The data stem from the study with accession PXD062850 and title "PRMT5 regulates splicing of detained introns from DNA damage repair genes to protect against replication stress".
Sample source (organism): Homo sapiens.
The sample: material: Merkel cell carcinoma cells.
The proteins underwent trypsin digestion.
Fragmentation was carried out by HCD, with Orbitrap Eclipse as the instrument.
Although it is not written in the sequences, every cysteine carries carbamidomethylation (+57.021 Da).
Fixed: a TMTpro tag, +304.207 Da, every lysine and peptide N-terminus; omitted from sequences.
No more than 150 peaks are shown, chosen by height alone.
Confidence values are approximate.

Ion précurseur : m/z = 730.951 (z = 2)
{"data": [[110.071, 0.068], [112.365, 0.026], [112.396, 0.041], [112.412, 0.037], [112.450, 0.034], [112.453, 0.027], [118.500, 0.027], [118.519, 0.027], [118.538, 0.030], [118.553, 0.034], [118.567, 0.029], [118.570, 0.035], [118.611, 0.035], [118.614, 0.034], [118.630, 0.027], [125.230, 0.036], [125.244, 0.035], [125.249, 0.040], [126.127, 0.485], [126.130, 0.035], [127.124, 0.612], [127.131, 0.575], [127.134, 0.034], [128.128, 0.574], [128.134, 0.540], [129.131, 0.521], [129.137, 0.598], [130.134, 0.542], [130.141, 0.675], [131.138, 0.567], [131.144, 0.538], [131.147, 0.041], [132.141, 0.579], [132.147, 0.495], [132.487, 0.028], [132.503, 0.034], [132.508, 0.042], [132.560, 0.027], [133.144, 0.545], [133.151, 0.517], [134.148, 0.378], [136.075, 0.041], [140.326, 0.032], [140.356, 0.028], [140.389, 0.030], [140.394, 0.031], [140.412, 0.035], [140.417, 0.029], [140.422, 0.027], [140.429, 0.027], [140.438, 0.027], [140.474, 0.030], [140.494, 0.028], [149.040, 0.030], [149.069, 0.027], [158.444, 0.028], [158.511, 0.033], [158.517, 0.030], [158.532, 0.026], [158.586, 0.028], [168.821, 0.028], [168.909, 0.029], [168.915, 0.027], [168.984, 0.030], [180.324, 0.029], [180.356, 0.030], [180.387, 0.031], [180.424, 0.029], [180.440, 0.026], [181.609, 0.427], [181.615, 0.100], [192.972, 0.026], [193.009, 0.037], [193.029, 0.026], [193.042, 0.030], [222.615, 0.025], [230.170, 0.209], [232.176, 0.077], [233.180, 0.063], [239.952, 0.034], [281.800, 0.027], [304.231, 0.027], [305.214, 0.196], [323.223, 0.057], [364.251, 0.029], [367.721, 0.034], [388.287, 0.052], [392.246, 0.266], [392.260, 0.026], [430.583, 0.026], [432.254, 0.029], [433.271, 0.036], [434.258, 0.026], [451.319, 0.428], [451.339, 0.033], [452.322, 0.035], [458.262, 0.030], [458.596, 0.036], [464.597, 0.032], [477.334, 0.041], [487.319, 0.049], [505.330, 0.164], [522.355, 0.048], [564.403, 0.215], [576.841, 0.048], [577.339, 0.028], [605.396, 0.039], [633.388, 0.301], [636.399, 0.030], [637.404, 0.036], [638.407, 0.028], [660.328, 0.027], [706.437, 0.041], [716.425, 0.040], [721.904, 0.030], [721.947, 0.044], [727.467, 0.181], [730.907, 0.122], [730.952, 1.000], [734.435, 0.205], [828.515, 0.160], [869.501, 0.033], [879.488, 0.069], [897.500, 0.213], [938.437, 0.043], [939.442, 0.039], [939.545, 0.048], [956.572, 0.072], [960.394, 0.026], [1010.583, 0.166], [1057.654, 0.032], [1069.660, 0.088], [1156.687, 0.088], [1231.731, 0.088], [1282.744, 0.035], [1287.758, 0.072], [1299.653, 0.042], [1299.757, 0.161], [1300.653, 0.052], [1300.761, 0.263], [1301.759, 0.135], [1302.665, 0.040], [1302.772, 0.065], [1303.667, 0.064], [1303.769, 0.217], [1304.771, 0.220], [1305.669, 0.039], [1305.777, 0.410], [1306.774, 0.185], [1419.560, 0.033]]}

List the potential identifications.
1. SLQTYLK (99%)

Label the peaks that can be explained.
reporter 126.127
reporter 126.130
reporter 127.124
reporter 127.131
reporter 127.134
reporter 128.128
reporter 128.134
reporter 129.131
reporter 129.137
reporter 130.134
reporter 130.141
reporter 131.138
reporter 131.144
reporter 131.147
reporter 132.141
reporter 132.147
reporter 133.144
reporter 133.151
reporter 134.148
imm. Y 136.075
tag ion 305.214
a1 364.251
b1 392.246
y1 451.319
y1 M+1 452.322
a2 477.334
b2-H2O 487.319
b2 505.330
y2 564.403
a3 605.396
b3 633.388
a4 706.437
b4-H2O 716.425
prec-H2O++ 721.947
y3 727.467
prec++ 730.952
b4 734.435
y4 828.515
a5 869.501
b5-H2O 879.488
b5 897.500
y5-NH3 939.545
y5 956.572
b6 1010.583
y6 1069.660